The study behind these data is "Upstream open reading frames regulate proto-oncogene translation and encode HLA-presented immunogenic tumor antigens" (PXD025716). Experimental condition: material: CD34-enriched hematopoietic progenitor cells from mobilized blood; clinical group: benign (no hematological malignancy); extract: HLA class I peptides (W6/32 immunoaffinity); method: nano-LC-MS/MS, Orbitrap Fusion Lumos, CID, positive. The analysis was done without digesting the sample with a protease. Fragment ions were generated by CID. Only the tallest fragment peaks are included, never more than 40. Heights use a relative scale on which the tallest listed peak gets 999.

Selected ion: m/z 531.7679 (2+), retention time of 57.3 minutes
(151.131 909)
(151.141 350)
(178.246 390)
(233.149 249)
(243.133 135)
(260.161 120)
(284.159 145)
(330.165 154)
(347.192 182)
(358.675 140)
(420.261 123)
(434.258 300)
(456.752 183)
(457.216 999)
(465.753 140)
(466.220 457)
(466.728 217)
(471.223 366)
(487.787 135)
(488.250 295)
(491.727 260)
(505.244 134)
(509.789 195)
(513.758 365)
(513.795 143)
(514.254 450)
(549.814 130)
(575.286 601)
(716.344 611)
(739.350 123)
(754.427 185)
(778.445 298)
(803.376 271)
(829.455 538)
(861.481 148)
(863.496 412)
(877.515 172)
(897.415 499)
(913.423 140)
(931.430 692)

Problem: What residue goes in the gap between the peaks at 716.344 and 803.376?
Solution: Gap: 87.032 | Match: serine (S) | Residue mass: 87.032

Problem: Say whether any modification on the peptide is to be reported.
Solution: No reportable modification.

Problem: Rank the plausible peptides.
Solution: QPVYPMSQL
Chance of being right: 99%

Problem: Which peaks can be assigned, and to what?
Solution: 260.161: y2; 347.192: y3; 575.286: y5; 488.250: b4; 716.344: b6; 803.376: b7; 931.430: b8; 243.133: y2-NH3; 330.165: y3-NH3; 471.223: b4-NH3; 913.423: b8-H2O
Probably mixed in: SPVFRLETL [z=2] - 233.149: y2; 284.159: b3; 778.445: y6; 829.455: b7; 877.515: y7